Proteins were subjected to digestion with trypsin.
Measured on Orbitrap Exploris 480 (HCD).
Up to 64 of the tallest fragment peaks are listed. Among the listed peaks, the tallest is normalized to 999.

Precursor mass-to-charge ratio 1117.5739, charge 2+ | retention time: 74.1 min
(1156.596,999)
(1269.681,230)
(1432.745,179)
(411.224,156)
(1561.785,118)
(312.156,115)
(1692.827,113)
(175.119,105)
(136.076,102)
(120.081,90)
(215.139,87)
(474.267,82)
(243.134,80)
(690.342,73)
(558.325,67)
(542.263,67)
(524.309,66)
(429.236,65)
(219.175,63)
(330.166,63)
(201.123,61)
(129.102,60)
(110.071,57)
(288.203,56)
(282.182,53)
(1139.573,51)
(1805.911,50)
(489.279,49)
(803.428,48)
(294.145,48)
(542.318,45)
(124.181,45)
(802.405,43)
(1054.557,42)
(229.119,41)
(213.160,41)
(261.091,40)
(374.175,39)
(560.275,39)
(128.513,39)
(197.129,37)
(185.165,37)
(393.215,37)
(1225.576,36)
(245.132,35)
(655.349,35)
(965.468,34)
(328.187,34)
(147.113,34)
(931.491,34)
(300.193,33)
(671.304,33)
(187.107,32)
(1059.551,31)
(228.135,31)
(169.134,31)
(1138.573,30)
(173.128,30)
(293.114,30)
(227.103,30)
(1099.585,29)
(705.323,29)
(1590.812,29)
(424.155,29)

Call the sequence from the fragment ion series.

The precursor sits at m/z 1117.5739 with charge 2+, so the neutral mass is 2233.133 Da.

y series, read from the C-terminus, starting from water plus a proton (19.018):
y1 175.119: +156.101 = R
y2 288.203: +113.084 = L/I
y 474.267: +186.064 = possibly W, or A + D, or E + G (order not shown)
y 690.342: +216.075 = possibly D + T, or E + S (order not shown)
y 803.428: +113.086 = L/I
y 931.491: +128.063 = Q
y 1059.551: +128.060 = Q
y 1156.596: +97.045 = P
y 1269.681: +113.085 = L/I
y 1432.745: +163.064 = Y
y 1561.785: +129.040 = E
y 1692.827: +131.042 = M
y 1805.911: +113.084 = L/I
From the last y ion to the intact peptide (MH+): 428.23 = a gap that this step does not resolve

b ladder, starting at 1.007 for a proton, read from the N-terminus:
b2 243.134: +242.127 = possibly E + L/I, or K + N (order not shown)
b3 330.166: +87.032 = S
b4 429.236: +99.070 = V
b5 542.318: +113.082 = L/I
b7 802.405: +260.087 = possibly E + M (order not shown)
b8 965.468: +163.063 = Y

These singly charged ions give only part of the sequence: <gap 242.127>SVLMEYLPQQL<gap 216.075><gap 186.064>LR. Read L as L or I.

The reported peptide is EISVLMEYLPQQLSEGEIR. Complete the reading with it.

The gap of 242.127 is EI, calculated 242.127.
The gap of 216.075 is SE, calculated 216.075.
The gap of 186.064 is GE, calculated 186.064.
Whole peptide: calculated 2233.130 Da, measured 2233.133.

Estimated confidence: 0.99
Annotation:
- 175.119: y1+
- 288.203: y2+
- 474.267: y4+
- 690.342: y6+
- 803.428: y7+
- 931.491: y8+
- 1059.551: y9+
- 1156.596: y10+
- 1269.681: y11+
- 1432.745: y12+
- 1561.785: y13+
- 1692.827: y14+
- 1805.911: y15+
- 243.134: b2+
- 330.166: b3+
- 429.236: b4+
- 542.318: b5+
- 802.405: b7+
- 965.468: b8+
- 1139.573: y10-NH3+
- 312.156: b3-H2O+
- 411.224: b4-H2O+
- 524.309: b5-H2O+
- 655.349: b6-H2O+
- 215.139: a2+
- 173.128: int. IS-CO
- 185.165: int. VL-CO
- 187.107: int. SV
- 201.123: int. IS
- 213.160: int. VL
- 245.132: int. LM
- 261.091: int. ME
- 282.182: int. ISV-H2O
- 293.114: int. EY
- 300.193: int. ISV
- 374.175: int. LME
- 424.155: int. MEY
- 136.076: imm Y